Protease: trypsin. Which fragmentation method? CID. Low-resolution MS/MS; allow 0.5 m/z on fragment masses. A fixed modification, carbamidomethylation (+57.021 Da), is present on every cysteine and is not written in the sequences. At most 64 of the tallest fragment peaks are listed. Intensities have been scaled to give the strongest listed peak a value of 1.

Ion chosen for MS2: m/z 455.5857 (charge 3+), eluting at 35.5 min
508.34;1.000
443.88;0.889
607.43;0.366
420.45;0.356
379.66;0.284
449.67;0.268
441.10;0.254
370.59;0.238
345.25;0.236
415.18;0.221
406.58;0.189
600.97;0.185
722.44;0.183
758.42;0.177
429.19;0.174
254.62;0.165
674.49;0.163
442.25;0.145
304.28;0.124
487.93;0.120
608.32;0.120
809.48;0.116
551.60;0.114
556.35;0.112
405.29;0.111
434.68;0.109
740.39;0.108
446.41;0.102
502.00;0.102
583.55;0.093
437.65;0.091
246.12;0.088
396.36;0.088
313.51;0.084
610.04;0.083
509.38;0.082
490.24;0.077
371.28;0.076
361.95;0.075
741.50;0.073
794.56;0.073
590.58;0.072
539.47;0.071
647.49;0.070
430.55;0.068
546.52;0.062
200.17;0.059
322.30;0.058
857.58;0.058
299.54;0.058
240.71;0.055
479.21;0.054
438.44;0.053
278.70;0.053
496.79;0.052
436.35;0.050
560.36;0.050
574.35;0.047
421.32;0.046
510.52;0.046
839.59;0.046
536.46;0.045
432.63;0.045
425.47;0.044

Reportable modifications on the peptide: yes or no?
No reportable modification.

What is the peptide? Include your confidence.
AKELNSDVYVVK - firm, 99%

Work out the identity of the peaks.
b2 = 200.17, y2 = 246.12, b5 2+ = 278.70, y5 2+ = 304.28, b6 2+ = 322.30, y3 = 345.25, y6 2+ = 361.95, b7 2+ = 379.66, y7-H2O 2+ = 396.36, y7 2+ = 405.29, b8-H2O 2+ = 420.45, b8 2+ = 429.19, parent-H2O 3+ = 449.67, b9-H2O 2+ = 502.00, y4 = 508.34, y4 M+1 = 509.38, b5 = 556.35, b10 2+ = 560.36, y10 2+ = 583.55, b11-H2O 2+ = 600.97, y5 = 607.43, y5 M+1 = 608.32, b11 2+ = 610.04, y11 2+ = 647.49, y6 = 722.44, b7-H2O = 740.39, b7 = 758.42, y7 = 809.48, b8 = 857.58

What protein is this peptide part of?
Succinate--CoA ligase [ADP-forming] subunit beta (sucC, A6QGE5), residues 35 to 46.

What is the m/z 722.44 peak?
Peak at m/z 722.44, assigned y6: the last 6 residues (DVYVVK), charge 1+.

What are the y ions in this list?
y2, y3, y4, y5, y6, y7, y10 and y11.